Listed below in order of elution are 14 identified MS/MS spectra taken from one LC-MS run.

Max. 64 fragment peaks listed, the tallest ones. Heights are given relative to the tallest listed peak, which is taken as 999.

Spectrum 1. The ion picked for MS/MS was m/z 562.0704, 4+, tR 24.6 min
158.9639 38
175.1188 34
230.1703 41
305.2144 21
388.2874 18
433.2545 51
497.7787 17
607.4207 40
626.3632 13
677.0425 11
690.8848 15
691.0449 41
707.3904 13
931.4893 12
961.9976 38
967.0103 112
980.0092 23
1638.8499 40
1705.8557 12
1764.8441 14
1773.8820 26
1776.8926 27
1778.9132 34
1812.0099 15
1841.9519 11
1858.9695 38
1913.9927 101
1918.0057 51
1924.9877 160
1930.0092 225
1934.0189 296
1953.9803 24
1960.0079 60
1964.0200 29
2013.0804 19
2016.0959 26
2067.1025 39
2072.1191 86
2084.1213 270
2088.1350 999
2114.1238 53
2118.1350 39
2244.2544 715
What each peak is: 175.12 is y1, 607.42 is y2, 433.25 is y4^2+, 497.78 is y5^2+, 1812.01 is y9, 626.36 is b5^2+, 690.88 is b6^2+, 1638.85 is b8, 305.21 is whole tag
Rank 1: (+304.21)-EQQK(+304.21)EEEEK(+304.21)R [probable, 90%]
Molecular formula: C77[13C]21H164N20[15N]6O32 | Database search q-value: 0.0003 | Measured neutral mass: 2244.252 Da

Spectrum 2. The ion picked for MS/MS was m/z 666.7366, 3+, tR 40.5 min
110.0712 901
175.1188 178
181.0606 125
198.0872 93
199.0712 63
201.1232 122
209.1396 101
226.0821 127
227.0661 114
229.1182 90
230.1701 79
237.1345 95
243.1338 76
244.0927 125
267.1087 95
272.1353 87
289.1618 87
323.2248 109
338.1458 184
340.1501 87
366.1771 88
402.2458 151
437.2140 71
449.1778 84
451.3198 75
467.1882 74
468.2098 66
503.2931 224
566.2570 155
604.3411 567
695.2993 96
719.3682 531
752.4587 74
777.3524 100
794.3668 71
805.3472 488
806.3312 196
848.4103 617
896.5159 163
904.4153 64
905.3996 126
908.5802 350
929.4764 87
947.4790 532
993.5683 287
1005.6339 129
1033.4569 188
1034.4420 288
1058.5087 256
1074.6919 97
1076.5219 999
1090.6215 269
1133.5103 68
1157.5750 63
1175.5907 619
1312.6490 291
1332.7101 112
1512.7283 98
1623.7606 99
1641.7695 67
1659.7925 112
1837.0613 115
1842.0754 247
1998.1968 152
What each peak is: 451.32 is y1, 896.52 is y5, 993.57 is y6, 1090.62 is y7, 908.58 is b3, 1005.63 is b4, 1998.20 is precursor
Rank 1: (+304.21)-GK(+304.21)NPPPNFSK(+304.21) [probable, 90%]
Molecular formula: C73[13C]21H151N17[15N]6O23 | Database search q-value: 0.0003 | Species: Rattus norvegicus | Measured neutral mass: 1997.188 Da

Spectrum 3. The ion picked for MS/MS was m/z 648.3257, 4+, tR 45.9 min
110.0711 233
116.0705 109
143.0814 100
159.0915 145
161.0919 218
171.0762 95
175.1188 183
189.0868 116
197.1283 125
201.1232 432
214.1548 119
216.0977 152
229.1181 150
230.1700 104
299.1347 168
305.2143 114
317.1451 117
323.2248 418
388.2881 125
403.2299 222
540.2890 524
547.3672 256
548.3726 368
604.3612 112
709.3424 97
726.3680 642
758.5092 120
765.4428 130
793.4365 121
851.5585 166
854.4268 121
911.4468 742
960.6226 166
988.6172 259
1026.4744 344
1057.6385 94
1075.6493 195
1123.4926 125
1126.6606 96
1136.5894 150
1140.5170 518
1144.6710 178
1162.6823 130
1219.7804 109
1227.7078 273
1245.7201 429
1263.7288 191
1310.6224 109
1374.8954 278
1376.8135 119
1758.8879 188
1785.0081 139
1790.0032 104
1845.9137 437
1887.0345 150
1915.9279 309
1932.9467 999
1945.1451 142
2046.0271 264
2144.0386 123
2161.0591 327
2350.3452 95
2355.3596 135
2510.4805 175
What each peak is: 175.12 is y1, 403.23 is y3, 540.29 is y4, 726.37 is y5, 854.43 is y6, 911.45 is y7, 1026.47 is y8, 1140.52 is y9, 1310.62 is y11, 709.34 is y5-NH3, 1123.49 is y9-NH3, 110.07 is immonium H, 159.09 is immonium W, 305.21 is whole tag
Rank 1: (+304.21)-TSQIDISSGSGLNDGQWHEVR [confident, 99%]
Molecular formula: C103[13C]7H173N31[15N]2O39 | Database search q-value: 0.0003 | Species: Rattus norvegicus | Measured neutral mass: 2589.274 Da

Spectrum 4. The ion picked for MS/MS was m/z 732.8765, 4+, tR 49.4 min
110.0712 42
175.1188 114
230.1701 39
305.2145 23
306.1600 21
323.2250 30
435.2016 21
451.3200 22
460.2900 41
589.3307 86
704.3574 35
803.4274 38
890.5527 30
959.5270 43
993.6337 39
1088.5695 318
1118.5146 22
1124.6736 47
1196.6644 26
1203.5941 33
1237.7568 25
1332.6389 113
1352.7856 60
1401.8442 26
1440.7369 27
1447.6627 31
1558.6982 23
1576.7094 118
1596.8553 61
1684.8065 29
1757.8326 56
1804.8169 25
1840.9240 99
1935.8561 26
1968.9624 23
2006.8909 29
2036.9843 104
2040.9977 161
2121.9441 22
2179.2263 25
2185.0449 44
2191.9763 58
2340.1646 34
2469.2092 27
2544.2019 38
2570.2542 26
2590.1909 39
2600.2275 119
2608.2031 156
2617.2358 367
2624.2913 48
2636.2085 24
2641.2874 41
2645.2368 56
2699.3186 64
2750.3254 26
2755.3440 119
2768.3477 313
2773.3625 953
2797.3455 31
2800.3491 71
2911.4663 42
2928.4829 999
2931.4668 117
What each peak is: 175.12 is y1, 460.29 is y4, 589.33 is y5, 704.36 is y6, 803.43 is y7, 959.53 is y8, 1088.57 is y9, 1203.59 is y10, 1332.64 is y11, 1447.66 is y12, 1576.71 is y13, 1804.82 is y15, 1935.86 is y16, 2006.89 is y17, 2191.98 is y19, 993.63 is b4, 1124.67 is b5, 1237.76 is b6, 1352.79 is b7, 1596.86 is b9, 1840.92 is b11, 2340.16 is b15, 2469.21 is b16, 2570.25 is b17, 2641.29 is b18, 1558.70 is y13-H2O, 2928.48 is precursor, 305.21 is whole tag
Rank 1: (+304.21)-K(+304.21)ANAMLDEDEDERVDETALR [confident, 99%]
Molecular formula: C109[13C]14H204N30[15N]4O45S | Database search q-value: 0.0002 | Species: Rattus norvegicus | Measured neutral mass: 2927.477 Da

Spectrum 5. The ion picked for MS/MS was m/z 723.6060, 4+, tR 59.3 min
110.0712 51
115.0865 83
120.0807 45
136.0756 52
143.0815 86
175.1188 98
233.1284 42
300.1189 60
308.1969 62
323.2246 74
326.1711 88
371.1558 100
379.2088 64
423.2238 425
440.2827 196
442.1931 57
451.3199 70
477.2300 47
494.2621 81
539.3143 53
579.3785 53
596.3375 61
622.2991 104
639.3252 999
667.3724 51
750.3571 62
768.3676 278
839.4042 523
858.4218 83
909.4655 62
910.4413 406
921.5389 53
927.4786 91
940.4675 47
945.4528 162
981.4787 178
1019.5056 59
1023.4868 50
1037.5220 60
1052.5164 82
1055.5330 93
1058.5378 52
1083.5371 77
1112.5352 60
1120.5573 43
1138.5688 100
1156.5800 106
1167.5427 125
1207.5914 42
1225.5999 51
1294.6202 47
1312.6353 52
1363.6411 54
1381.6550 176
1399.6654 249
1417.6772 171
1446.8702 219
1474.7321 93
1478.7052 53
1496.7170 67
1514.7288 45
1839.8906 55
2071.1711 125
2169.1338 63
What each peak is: 175.12 is y1, 379.21 is y3, 639.33 is y5, 768.37 is y6, 839.40 is y7, 910.44 is y8, 981.48 is y9, 1052.52 is y10, 1167.54 is y11, 1474.73 is y14, 927.48 is b6, 1055.53 is b7, 1156.58 is b8, 1417.68 is b11, 1514.73 is b12, 1839.89 is b15, 622.30 is y5-NH3, 750.36 is y6-H2O, 909.47 is b6-H2O, 1037.52 is b7-H2O, 1138.57 is b8-H2O, 1225.60 is b9-H2O, 1312.64 is b10-H2O, 1399.67 is b11-H2O, 1496.72 is b12-H2O, 115.09 is int AA-CO, 143.08 is int AA, 308.20 is int PPI, 326.17 is int PID, 423.22 is int PPID, 494.26 is int PPIDA, 120.08 is immonium F, 136.08 is immonium Y
Rank 1: (+304.21)-ESTAAYQTSSSPPIDAAAAEPYGFR [confident, 99%]
Molecular formula: C121[13C]7H192N30[15N]2O44 | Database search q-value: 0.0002 | Species: Rattus norvegicus | Measured neutral mass: 2890.395 Da

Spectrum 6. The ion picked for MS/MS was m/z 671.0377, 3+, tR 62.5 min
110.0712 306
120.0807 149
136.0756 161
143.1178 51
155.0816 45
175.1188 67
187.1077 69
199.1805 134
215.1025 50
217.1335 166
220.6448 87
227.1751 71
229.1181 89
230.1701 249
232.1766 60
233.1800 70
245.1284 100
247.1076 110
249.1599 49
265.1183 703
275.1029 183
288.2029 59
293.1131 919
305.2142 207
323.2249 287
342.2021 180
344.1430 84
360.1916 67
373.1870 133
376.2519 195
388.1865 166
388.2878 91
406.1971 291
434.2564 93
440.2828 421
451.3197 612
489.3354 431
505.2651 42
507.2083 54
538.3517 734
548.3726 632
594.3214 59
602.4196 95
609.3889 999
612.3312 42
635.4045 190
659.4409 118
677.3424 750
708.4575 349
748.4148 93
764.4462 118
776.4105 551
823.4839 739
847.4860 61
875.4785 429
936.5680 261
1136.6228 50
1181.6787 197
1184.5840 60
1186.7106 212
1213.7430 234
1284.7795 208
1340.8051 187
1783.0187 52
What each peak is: 451.32 is y1, 548.37 is y2, 635.40 is y3, 764.45 is y4, 1136.62 is y7, 434.26 is b1, 677.34 is b3, 776.41 is b4, 875.48 is b5, 748.41 is a4, 847.49 is a5, 373.19 is int PFQ, 120.08 is immonium F, 305.21 is whole tag
Rank 1: (+304.21)-EQDVVPFQESPK(+304.21) [confident, 99%]
Molecular formula: C78[13C]14H145N17[15N]4O28 | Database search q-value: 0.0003 | Species: Rattus norvegicus | Measured neutral mass: 2010.091 Da

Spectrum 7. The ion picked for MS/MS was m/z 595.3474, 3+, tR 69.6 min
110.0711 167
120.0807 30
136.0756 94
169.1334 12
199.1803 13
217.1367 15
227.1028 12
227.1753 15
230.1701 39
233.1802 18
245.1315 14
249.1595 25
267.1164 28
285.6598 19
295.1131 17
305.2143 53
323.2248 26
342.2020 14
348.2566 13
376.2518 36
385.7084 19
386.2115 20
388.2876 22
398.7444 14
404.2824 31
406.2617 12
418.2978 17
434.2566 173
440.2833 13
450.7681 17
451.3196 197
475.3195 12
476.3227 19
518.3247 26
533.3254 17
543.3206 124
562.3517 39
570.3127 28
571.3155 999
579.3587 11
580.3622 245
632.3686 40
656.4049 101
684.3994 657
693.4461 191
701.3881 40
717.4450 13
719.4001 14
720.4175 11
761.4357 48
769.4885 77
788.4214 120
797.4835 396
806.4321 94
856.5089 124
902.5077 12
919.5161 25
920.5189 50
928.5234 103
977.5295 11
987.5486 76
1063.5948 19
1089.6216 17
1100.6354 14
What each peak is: 451.32 is y1, 580.36 is y2, 693.45 is y3, 856.51 is y4, 987.55 is y5, 1100.64 is y6, 434.26 is b1, 571.32 is b2, 684.40 is b3, 797.48 is b4, 928.52 is b5, 562.35 is y2-H2O, 406.26 is a1, 543.32 is a2, 656.40 is a3, 769.49 is a4, 199.18 is int LL-CO, 217.14 is int LM-CO, 227.18 is int LL, 245.13 is int LM, 267.12 is int MY-CO, 295.11 is int MY, 110.07 is immonium H, 136.08 is immonium Y, 305.21 is whole tag
Rank 1: (+304.21)-EHLLMYLEK(+304.21) [confident, 99%]
Molecular formula: C70[13C]14H136N14[15N]4O21S | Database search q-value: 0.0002 | Species: Rattus norvegicus | Measured neutral mass: 1783.020 Da

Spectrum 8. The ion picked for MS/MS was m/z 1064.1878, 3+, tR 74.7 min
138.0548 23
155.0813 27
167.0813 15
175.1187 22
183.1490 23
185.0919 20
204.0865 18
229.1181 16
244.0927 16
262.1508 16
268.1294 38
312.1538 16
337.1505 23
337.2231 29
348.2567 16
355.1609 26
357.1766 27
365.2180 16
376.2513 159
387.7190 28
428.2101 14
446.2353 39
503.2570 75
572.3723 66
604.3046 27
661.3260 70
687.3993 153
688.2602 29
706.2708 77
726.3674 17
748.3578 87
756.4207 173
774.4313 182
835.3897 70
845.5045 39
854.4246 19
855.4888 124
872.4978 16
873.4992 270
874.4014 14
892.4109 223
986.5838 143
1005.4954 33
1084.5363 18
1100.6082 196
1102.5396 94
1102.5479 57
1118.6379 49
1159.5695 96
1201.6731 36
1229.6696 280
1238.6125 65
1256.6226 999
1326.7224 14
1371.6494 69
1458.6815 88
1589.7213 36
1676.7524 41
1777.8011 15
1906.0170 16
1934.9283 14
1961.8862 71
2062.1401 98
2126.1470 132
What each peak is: 175.12 is y1, 262.15 is y2, 446.24 is y4, 503.26 is y5, 604.30 is y6, 661.33 is y7, 748.36 is y8, 835.39 is y9, 892.41 is y10, 1005.50 is y11, 1102.55 is y12, 1159.57 is y13, 1256.62 is y14, 1371.65 is y15, 1458.68 is y16, 1589.72 is y17, 1676.75 is y18, 1777.80 is y19, 1961.89 is y21, 376.25 is b1, 572.37 is b3, 687.40 is b4, 774.43 is b5, 873.50 is b6, 986.58 is b7, 1229.67 is b9, 1326.72 is b10, 1934.93 is b16, 874.40 is y10-H2O, 1084.54 is y12-H2O, 1238.61 is y14-H2O, 756.42 is b5-H2O, 855.49 is b6-H2O, 348.26 is a1, 845.50 is a6, 1201.67 is a9, 155.08 is int PG, 167.08 is int PS-H2O, 185.09 is int PS, 229.12 is int LD, 244.09 is int DQ, 312.15 is int PVD, 357.18 is int LDQ, 365.22 is int PGPL
Rank 1: (+304.21)-APVDSVLDQPSTSMSDPGPLGSSGTGPSSR [confident, 99%]
Molecular formula: C126[13C]7H217N35[15N]2O51S | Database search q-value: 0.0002 | Species: Rattus norvegicus | Measured neutral mass: 3189.542 Da

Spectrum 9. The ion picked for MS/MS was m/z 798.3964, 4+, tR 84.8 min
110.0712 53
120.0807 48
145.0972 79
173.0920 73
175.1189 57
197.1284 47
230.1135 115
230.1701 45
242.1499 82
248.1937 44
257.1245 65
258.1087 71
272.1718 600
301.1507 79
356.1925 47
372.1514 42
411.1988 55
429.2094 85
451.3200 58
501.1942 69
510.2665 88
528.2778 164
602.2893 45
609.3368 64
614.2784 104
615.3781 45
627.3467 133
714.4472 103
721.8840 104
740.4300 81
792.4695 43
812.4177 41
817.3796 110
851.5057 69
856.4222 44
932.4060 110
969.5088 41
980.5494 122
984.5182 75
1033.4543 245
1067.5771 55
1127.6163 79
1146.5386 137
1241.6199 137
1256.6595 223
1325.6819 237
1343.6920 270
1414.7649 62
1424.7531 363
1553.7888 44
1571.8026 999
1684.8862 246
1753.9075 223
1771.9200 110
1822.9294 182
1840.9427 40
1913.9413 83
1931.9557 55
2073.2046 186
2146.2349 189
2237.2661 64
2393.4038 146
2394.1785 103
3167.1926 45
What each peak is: 175.12 is y1, 272.17 is y2, 602.29 is y5, 817.38 is y7, 932.41 is y8, 1033.45 is y9, 1146.54 is y10, 615.38 is b3, 714.45 is b4, 851.51 is b5, 980.55 is b6, 1127.62 is b7, 1256.66 is b8, 1343.69 is b9, 721.88 is b10^2+, 1571.80 is b11, 1684.89 is b12, 1771.92 is b13, 1931.96 is b14, 1241.62 is y11-H2O, 1325.68 is b9-H2O, 1424.75 is b10-H2O, 1553.79 is b11-H2O, 1753.91 is b13-H2O, 1913.94 is b14-H2O, 197.13 is int PV, 230.11 is int QT, 110.07 is immonium H, 120.08 is immonium F
Rank 1: (+304.21)-NPVVHEFESVELSC(+57.02)IITDSQTNDPR [confident, 99%]
Molecular formula: C130[13C]7H217N35[15N]2O48S | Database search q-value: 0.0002 | Species: Rattus norvegicus | Measured neutral mass: 3189.556 Da

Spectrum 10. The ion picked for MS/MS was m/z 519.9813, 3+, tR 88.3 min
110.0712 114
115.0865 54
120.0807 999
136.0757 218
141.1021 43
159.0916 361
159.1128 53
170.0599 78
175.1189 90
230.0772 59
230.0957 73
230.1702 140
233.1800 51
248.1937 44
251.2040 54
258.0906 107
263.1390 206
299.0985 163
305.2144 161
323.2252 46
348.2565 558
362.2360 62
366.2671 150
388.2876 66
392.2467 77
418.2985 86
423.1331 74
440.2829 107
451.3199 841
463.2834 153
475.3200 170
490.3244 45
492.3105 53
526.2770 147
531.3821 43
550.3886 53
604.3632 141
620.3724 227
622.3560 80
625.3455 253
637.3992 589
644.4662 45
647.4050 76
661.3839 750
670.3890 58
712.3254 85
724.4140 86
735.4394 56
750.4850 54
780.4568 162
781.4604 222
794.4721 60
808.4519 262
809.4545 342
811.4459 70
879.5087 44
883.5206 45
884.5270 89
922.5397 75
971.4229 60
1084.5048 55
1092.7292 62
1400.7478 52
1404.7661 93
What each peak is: 451.32 is y1, 637.40 is y2, 750.49 is y3, 362.24 is b1, 475.32 is b2, 604.36 is b3, 661.38 is b4, 808.45 is b5, 620.37 is y2-NH3, 780.46 is a5, 120.08 is immonium F, 159.09 is immonium W, 305.21 is whole tag
Rank 1: (+304.21)-GLEGFLWK(+304.21) [confident, 99%]
Molecular formula: C63[13C]14H118N12[15N]4O17 | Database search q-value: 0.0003 | Measured neutral mass: 1556.922 Da

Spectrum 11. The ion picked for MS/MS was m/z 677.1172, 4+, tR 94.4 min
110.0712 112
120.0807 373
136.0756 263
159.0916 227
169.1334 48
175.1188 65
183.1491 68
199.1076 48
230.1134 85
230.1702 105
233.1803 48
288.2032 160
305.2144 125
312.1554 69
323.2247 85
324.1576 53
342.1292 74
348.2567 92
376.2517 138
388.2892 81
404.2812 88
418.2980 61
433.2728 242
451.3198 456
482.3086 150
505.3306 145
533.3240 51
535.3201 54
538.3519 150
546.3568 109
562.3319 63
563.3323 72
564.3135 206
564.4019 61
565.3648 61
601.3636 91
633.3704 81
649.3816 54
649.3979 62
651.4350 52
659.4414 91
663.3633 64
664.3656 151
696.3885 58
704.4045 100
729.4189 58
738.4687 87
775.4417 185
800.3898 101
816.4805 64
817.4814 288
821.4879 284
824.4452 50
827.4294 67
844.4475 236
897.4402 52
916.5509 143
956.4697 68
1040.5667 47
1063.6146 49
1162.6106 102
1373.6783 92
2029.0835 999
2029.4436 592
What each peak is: 175.12 is y1, 482.31 is y4, 821.49 is y7, 1162.61 is y10, 433.27 is b2, 601.36 is b4, 729.42 is b5, 844.45 is b6, 1040.57 is b8, 824.45 is y15-H2O^2+, 827.43 is b6-NH3, 312.16 is int DPV, 342.13 is int PED, 120.08 is immonium F, 305.21 is whole tag
Rank 1: (+304.21)-GAPAQDPVFTALAPEDPLEPLPR [probable, 90%]
Molecular formula: C117[13C]7H194N28[15N]2O37 | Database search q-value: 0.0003 | Species: Rattus norvegicus | Measured neutral mass: 2704.440 Da

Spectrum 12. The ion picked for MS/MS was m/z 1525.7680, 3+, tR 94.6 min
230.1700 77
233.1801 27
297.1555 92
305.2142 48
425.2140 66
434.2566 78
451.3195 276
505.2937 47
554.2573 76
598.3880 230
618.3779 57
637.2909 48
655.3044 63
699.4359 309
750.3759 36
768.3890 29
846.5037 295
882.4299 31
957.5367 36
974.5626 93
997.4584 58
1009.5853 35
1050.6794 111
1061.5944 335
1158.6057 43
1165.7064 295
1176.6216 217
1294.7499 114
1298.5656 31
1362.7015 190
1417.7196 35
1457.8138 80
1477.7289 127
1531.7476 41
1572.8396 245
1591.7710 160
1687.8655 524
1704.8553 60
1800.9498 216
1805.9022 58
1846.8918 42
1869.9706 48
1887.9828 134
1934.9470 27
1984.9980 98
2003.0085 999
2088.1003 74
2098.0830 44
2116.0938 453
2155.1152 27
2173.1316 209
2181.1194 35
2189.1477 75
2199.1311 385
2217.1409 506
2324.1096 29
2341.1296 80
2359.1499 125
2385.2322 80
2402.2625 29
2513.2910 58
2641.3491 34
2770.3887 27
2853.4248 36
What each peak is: 451.32 is y1, 598.39 is y2, 699.44 is y3, 846.50 is y4, 974.56 is y5, 1061.59 is y6, 1176.62 is y7, 1362.70 is y8, 1477.73 is y9, 1591.77 is y10, 1704.86 is y11, 1805.90 is y12, 1934.95 is y13, 2359.15 is y17, 434.26 is b1, 505.29 is b2, 618.38 is b3, 1050.68 is b4, 1165.71 is b5, 1294.75 is b6, 1457.81 is b7, 1572.84 is b8, 1687.87 is b9, 1800.95 is b10, 1887.98 is b11, 2003.01 is b12, 2116.09 is b13, 2217.14 is b14, 2385.23 is b16, 2513.29 is b17, 2641.35 is b18, 2770.39 is b19, 957.54 is y5-NH3, 1158.61 is y7-H2O, 2341.13 is y17-H2O, 1869.97 is b11-H2O, 1985.00 is b12-H2O, 2098.08 is b13-H2O, 2199.13 is b14-H2O, 2853.42 is b20-H2O, 2088.10 is a13, 2189.15 is a14, 297.16 is int PAQ, 425.21 is int PAQQ, 554.26 is int PAQQE, 655.30 is int PAQQET, 305.21 is whole tag
Rank 1: (+304.21)-EALK(+304.21)DEYDDLSDLTPAQQETLNDWDSQFTFK(+304.21) [confident, 99%]
Molecular formula: C185[13C]21H311N41[15N]6O69 | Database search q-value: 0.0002 | Species: Rattus norvegicus | Measured neutral mass: 4574.282 Da

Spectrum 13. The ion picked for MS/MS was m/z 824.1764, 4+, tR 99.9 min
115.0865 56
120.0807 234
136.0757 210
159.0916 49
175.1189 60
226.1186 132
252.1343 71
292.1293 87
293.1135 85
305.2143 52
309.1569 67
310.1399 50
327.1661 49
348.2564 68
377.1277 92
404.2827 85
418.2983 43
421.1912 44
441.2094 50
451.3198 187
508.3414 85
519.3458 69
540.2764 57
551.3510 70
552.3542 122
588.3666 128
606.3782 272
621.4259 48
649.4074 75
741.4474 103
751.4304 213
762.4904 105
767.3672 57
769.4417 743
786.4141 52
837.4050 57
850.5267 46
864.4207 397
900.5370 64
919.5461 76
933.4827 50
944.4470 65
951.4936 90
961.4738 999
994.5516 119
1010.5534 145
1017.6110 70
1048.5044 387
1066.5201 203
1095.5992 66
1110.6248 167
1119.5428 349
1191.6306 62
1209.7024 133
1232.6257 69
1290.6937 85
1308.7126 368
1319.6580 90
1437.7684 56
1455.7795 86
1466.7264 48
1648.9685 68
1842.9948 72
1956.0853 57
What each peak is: 175.12 is y1, 767.37 is y6, 864.42 is y7, 961.47 is y8, 1048.50 is y9, 1119.54 is y10, 1232.63 is y11, 1319.66 is y12, 1466.73 is y13, 519.35 is b2, 606.38 is b3, 769.44 is b4, 994.55 is b6, 1095.60 is b7, 1308.71 is b9, 1455.78 is b10, 944.45 is y8-NH3, 588.37 is b3-H2O, 751.43 is b4-H2O, 1191.63 is b8-H2O, 1290.69 is b9-H2O, 1437.77 is b10-H2O, 741.45 is a4, 226.12 is int PQ, 293.11 is int YE, 309.16 is int PQT-H2O, 327.17 is int PQT, 421.19 is int IC(+57.02)F, 441.21 is int PQTN, 540.28 is int PQTNV, 120.08 is immonium F, 136.08 is immonium Y, 305.21 is whole tag
Rank 1: (+304.21)-TLSYPQTNVFVIC(+57.02)FSIASPPSYENVR [confident, 99%]
Molecular formula: C144[13C]7H230N34[15N]2O44S | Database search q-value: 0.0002 | Species: Rattus norvegicus | Measured neutral mass: 3292.676 Da

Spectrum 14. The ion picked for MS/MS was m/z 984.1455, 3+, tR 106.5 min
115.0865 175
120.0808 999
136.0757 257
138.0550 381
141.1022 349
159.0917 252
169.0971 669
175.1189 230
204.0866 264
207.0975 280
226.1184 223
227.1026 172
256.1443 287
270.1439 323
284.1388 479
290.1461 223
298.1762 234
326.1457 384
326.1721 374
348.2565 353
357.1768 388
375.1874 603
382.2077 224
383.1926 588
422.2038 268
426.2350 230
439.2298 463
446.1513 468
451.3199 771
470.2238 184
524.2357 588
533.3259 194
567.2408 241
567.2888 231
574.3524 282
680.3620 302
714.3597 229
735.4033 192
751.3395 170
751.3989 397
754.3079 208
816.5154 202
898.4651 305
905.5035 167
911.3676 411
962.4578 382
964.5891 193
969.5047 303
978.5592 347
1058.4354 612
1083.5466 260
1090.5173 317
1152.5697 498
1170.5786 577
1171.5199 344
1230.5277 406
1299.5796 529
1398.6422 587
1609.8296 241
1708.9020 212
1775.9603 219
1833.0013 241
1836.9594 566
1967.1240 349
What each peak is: 175.12 is y1, 290.15 is y2, 751.34 is y6, 911.37 is y7, 1058.44 is y8, 1171.52 is y9, 1299.58 is y10, 1398.64 is y11, 533.33 is b2, 680.36 is b3, 751.40 is b4, 898.47 is b5, 969.50 is b6, 1083.55 is b7, 1170.58 is b8, 905.50 is b6-CH4SO, 1152.57 is b8-H2O, 120.08 is immonium F, 159.09 is immonium W
Rank 1: (+304.21)-DIM(+15.99)AFANSPWVVQLFC(+57.02)AFQDDR [confident, 99%]
Molecular formula: C127[13C]7H197N31[15N]2O38S2 | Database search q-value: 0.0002 | Species: Rattus norvegicus | Measured neutral mass: 2949.415 Da

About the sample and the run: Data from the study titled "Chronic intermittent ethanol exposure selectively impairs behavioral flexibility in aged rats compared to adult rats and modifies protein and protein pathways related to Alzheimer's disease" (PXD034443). The analysed material came from Rattus norvegicus. The digestion used trypsin. Spectra from Q Exactive HF.